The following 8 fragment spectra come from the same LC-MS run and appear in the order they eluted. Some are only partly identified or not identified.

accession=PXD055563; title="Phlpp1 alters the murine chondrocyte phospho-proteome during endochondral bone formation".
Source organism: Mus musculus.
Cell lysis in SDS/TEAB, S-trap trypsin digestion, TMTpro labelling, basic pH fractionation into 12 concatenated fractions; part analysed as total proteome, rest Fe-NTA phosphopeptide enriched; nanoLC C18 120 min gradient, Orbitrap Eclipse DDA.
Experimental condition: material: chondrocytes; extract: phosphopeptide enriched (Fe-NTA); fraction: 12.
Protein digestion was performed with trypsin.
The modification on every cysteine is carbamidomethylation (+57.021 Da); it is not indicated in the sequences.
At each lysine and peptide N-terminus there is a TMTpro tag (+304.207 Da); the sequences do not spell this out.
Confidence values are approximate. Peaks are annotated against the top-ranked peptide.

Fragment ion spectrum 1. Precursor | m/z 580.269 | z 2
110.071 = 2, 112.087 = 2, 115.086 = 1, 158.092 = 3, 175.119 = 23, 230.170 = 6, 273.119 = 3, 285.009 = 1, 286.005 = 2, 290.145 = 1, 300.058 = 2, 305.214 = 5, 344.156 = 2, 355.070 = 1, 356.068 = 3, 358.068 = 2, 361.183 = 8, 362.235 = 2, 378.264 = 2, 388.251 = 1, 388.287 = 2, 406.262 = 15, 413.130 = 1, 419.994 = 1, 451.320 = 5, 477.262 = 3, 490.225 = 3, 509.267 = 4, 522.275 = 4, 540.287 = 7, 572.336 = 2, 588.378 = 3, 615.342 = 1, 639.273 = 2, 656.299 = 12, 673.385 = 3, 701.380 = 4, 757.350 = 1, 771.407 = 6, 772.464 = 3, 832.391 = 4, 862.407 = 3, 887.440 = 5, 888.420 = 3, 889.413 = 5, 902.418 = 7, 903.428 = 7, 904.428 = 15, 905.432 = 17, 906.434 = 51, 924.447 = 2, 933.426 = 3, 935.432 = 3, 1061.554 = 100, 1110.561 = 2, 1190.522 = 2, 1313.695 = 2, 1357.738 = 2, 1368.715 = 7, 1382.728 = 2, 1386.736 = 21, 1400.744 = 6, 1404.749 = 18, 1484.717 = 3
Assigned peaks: 175.119 y1 +R, 290.145 y2 +D, 361.183 y3 +A, 490.225 y4 +E, 406.262 b1 +T, 158.092 y1-NH3, 273.119 y2-NH3, 344.156 y3-NH3, 656.299 y6-H3PO4, 572.336 b3-H3PO4, 701.380 b4-H3PO4, 887.440 b6-H3PO4, 378.264 a1, 112.087 R-NH3 immonium, 305.214 intact tag
ID: TPS(ph)EADR
Conf.: 98%
Share of listed intensity explained: 20%
Cleavages seen: 5 of 6
Measured neutral mass: 1158.523 Da

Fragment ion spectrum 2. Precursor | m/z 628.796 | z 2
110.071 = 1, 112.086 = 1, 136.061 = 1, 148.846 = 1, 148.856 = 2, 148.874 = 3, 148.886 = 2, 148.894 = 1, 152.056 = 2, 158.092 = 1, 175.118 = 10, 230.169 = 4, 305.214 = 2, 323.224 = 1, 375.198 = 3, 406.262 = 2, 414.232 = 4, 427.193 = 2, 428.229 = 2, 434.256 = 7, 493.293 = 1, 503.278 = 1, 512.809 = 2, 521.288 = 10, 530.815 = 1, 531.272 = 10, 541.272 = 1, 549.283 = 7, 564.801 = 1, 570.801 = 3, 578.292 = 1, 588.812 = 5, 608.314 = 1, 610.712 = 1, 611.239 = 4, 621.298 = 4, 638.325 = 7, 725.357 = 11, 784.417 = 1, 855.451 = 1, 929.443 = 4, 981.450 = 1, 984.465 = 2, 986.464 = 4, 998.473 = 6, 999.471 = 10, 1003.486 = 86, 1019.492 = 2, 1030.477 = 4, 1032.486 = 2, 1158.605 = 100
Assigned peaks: 175.118 y1 +R, 375.198 y3 +AE, 434.256 b1 +E, 521.288 b2 +S, 158.092 y1-NH3, 541.272 y5-H3PO4, 638.325 y6-H3PO4, 725.357 y7-H3PO4, 503.278 b2-H2O, 784.417 b5-H3PO4, 855.451 b6-H3PO4, 406.262 a1, 493.293 a2, 112.086 R-NH3 immonium, 305.214 intact tag
ID: ESPPS(ph)AER
Conf.: 98%
Share of listed intensity explained: 17%
Cleavages seen: 4 of 7
Measured neutral mass: 1255.577 Da

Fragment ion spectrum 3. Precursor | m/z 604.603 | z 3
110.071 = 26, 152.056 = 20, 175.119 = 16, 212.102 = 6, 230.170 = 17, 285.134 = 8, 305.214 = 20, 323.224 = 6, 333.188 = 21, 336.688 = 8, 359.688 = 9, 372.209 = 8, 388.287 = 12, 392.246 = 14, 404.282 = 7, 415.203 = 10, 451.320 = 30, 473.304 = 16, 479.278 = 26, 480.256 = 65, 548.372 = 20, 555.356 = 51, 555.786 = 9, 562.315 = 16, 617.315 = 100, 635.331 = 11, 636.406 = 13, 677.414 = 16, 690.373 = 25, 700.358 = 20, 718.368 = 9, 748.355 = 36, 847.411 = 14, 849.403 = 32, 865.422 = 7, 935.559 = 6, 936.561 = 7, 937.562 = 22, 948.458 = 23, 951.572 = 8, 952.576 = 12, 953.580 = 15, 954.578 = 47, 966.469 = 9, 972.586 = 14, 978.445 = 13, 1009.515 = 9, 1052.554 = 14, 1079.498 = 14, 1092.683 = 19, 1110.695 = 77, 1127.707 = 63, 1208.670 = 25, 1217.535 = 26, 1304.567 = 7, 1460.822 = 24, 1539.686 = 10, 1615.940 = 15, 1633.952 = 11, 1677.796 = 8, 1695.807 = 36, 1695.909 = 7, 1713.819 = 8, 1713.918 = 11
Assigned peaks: 175.119 y1 +R, 333.188 y3 +AS, 480.256 y4 +F, 617.315 y5 +H, 748.355 y6 +M, 849.403 y7 +T, 978.445 y8 +E, 1079.498 y9 +T, 392.246 b1 +S, 479.278 b2 +S, 635.331 b4-H3PO4, 865.422 b6-H3PO4, 966.469 b7-H3PO4, 110.071 H immonium, 305.214 intact tag
ID: SSSS(ph)TETMHFASR
Conf.: 55%
Next best: SSS(ph)STETMHFASR (confidence 40%)
Measured neutral mass: 1810.787 Da

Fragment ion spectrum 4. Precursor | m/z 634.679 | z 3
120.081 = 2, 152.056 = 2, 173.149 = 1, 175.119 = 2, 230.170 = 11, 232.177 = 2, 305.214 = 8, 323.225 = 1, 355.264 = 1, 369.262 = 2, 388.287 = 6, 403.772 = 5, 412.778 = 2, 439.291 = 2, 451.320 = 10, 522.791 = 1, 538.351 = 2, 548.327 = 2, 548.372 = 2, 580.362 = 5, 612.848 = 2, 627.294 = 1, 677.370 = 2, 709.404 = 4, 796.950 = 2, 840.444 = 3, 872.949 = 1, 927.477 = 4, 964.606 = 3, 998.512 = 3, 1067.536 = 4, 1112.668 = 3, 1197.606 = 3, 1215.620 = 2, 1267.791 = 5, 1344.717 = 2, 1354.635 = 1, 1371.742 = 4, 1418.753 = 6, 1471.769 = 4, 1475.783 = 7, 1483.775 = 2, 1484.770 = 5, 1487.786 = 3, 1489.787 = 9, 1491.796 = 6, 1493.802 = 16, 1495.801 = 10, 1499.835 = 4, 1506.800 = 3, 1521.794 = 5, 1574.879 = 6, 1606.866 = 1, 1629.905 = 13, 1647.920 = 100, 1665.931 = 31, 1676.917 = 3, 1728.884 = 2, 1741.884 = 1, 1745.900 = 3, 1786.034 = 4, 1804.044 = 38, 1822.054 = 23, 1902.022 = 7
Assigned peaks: 451.320 y1 +K, 580.362 y2 +E, 709.404 y3 +E, 840.444 y4 +M, 927.477 y5 +S, 998.512 y6 +A, 369.262 b1++ +K, 1067.536 y7-H3PO4, 403.772 b2-H3PO4++, 439.291 b3-H3PO4++, 964.606 b4-H3PO4, 522.791 b4-H2O++, 548.327 b5-H3PO4++, 612.848 b6-H3PO4++, 677.370 b7-H3PO4++, 1902.022 precursor, 305.214 intact tag
ID: KS(ph)ASMEEK
Conf.: 90%
Share of listed intensity explained: 15%
Cleavages seen: 7 of 7
Measured neutral mass: 1901.015 Da

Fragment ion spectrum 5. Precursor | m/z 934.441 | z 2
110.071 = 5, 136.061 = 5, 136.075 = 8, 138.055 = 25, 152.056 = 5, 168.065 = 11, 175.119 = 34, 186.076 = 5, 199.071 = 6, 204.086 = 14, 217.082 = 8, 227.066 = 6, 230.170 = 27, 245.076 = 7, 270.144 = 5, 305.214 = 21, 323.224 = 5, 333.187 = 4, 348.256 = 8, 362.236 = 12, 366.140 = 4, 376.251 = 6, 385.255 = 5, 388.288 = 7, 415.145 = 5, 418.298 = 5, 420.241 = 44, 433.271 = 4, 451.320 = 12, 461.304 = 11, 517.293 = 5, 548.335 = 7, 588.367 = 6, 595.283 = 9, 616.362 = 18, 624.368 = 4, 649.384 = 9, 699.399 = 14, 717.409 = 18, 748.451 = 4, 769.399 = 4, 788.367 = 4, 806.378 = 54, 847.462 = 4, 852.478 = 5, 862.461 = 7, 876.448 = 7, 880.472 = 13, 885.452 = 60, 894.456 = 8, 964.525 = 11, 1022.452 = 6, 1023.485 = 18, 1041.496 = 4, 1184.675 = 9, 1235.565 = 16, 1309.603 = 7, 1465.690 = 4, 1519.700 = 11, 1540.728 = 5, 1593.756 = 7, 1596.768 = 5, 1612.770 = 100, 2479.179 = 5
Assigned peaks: 175.119 y1 +R, 595.283 y5, 362.236 b1 +G, 461.304 b2 +V, 548.335 b3 +S, 649.384 b4 +T, 748.451 b5 +V, 964.525 b7 +TD, 806.378 y8-H3PO4, 1022.452 y10-H3PO4, 1309.603 y13-H3PO4, 885.452 precursor-H3PO4++, 305.214 intact tag
ID: GVSTVTDAAS(ph)GTFDR
Conf.: 98%
Share of listed intensity explained: 31%
Cleavages seen: 8 of 14
Measured neutral mass: 1866.867 Da

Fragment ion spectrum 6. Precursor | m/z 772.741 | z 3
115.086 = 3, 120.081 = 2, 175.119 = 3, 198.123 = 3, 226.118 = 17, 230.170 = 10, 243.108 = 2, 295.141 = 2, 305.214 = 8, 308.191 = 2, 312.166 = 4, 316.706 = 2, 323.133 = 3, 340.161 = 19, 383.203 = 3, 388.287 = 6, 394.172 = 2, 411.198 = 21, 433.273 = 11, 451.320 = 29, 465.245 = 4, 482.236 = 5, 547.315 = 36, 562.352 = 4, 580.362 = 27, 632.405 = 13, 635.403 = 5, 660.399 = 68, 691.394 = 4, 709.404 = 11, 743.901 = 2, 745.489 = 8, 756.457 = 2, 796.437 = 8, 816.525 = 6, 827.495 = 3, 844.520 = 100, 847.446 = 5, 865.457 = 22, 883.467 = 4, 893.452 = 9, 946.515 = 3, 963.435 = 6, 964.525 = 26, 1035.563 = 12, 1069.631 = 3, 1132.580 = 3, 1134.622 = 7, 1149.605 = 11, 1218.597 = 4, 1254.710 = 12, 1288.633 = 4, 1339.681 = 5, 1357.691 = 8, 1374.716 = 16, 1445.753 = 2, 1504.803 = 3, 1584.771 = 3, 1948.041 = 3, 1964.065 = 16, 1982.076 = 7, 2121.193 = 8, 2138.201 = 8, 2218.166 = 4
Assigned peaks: 451.320 y1 +K, 580.362 y2 +E, 709.404 y3 +E, 796.437 y4 +S, 963.435 y5 +S(ph), 433.273 b1 +Q, 547.315 b2 +N, 660.399 b3 +L, 844.520 b5 +LA, 1069.631 b7 +PQ, 1254.710 b9 +NA, 562.352 y2-H2O, 691.394 y3-H2O, 865.457 y5-H3PO4, 964.525 y6-H3PO4, 1035.563 y7-H3PO4, 1149.605 y8-H3PO4, 1374.716 y10-H3PO4, 1445.753 y11-H3PO4, 756.457 b4-NH3, 827.495 b5-NH3, 632.405 a3, 816.525 a5, 198.123 int. PQ-CO, 226.118 int. PQ, 243.108 int. QN, 340.161 int. PQN, 411.198 int. APQN, 305.214 intact tag
ID: QNLLAPQNAVS(ph)SEEK
Conf.: 95%
Share of listed intensity explained: 75%
Cleavages seen: 11 of 14
Measured neutral mass: 2315.201 Da

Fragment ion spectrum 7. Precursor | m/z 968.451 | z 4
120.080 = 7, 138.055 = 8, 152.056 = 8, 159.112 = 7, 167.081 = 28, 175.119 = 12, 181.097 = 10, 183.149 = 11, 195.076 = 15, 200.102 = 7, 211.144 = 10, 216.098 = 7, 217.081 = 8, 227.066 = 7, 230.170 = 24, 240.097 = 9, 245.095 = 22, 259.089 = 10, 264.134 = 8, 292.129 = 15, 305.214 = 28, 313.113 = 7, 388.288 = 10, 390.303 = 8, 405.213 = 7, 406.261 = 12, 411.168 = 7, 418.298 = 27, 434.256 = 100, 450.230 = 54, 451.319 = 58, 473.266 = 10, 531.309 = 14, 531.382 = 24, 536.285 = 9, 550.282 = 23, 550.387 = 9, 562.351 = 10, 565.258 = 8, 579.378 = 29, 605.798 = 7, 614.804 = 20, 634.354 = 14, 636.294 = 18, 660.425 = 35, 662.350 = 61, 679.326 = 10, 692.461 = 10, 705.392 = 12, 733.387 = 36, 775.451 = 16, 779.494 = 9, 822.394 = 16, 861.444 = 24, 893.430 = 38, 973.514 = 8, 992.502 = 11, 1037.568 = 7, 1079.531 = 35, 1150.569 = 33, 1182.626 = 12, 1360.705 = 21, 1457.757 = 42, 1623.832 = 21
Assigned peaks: 175.119 y1 +R, 450.230 y4 +SST, 565.258 y5 +D, 636.294 y6 +A, 822.394 y8 +SV, 893.430 y9 +A, 992.502 y10 +V, 1079.531 y11 +S, 1150.569 y12 +A, 1360.705 y14 +PL, 1457.757 y15 +P, 434.256 b1 +E, 531.309 b2 +P, 662.350 b3 +M, 733.387 b4 +A, 861.444 b5 +Q, 1623.832 y17-H3PO4, 406.261 a1, 634.354 a3, 705.392 a4, 183.149 int. PL-CO, 200.102 int. AQ, 211.144 int. PL, 216.098 int. NT, 245.095 int. PM(ox), 305.214 intact tag
ID: EPMAQQDSGQNTSVQPM(ox)PS(ph)PPLASVASVADSSTR
Conf.: 75%
Next best: EPMAQQDS(ph)GQNTSVQPM(ox)PSPPLASVASVADSSTR (confidence 15%); EPMAQQDSGQNTS(ph)VQPM(ox)PSPPLASVASVADSSTR (confidence 5%)
Measured neutral mass: 3869.775 Da

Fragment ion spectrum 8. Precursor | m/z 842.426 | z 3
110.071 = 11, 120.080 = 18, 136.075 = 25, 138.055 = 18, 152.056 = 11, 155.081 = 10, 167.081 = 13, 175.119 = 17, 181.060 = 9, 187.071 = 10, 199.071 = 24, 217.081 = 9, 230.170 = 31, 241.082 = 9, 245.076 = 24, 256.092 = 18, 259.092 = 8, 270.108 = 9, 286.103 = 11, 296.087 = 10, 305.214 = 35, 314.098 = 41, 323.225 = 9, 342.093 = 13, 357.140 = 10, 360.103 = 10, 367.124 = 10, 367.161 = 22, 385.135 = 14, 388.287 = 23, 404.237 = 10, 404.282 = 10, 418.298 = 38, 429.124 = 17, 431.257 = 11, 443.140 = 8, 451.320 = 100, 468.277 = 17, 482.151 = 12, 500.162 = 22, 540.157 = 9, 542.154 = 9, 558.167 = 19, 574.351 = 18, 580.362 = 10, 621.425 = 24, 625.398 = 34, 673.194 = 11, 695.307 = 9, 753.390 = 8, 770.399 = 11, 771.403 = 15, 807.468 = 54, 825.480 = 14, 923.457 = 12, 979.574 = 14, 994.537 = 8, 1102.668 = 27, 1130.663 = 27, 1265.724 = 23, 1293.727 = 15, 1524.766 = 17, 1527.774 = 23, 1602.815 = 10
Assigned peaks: 451.320 y1 +K, 621.425 y3 +GL, 994.537 y6 +DEE, 753.390 y11++, 1602.815 y12 +P, 418.298 b1 +I, 923.457 b6, 431.257 y5-H2O++, 574.351 b3-H3PO4, 825.480 b6-H3PO4, 270.108 int. PGD, 367.161 int. PPGD, 305.214 intact tag
ID: ISS(ph)PPGPPGDLEDEEGLK
Conf.: 85%
Next best: IS(ph)SPPGPPGDLEDEEGLK (confidence 5%)
Share of listed intensity explained: 27%
Cleavages seen: 6 of 17
Measured neutral mass: 2524.256 Da